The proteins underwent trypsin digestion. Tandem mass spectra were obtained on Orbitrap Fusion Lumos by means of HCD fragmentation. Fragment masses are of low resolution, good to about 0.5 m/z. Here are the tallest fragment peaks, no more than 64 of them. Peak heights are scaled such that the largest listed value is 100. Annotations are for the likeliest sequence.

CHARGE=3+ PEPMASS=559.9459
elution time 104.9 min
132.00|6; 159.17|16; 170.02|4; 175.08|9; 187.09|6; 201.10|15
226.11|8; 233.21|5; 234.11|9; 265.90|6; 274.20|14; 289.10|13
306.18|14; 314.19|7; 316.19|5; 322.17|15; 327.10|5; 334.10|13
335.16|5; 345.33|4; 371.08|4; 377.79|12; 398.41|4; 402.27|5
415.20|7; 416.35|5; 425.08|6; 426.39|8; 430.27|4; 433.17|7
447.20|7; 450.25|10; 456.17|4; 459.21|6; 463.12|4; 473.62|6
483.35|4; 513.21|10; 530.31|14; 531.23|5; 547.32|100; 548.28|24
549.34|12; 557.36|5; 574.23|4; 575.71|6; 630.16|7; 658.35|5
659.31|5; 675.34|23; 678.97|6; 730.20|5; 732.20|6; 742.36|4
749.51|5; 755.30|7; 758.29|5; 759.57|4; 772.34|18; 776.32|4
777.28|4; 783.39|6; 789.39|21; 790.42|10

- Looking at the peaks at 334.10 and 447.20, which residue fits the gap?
  They sit 113.10 apart, and that matches leucine or isoleucine (L/I) (residue mass 113.08).

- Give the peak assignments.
  159.17 [imm. W] | 175.08 [y_1] | 274.20 [y_4 2+] | 306.18 [a_2] | 322.17 [y_2] | 334.10 [b_2] | 433.17 [y_3-NH3] | 447.20 [b_3] | 450.25 [y_3] | 530.31 [b_4-H2O] | 531.23 [b_4-H2O iso1] | 547.32 [y_4] | 658.35 [y_5-NH3] | 675.34 [y_5] | 758.29 [b_5-H2O] | 772.34 [y_6-NH3] | 776.32 [b_5] | 789.39 [y_6] | 790.42 [y_6 iso1]

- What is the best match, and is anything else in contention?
  1. WFLTC[Nethylmaleimide]INQPQFR, probability 99%

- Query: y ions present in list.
  y1, y2, y3, y4, y5 and y6.

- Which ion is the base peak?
  mz=547.32; ion=y_4; description=the last 4 residues (PQFR), charge 1+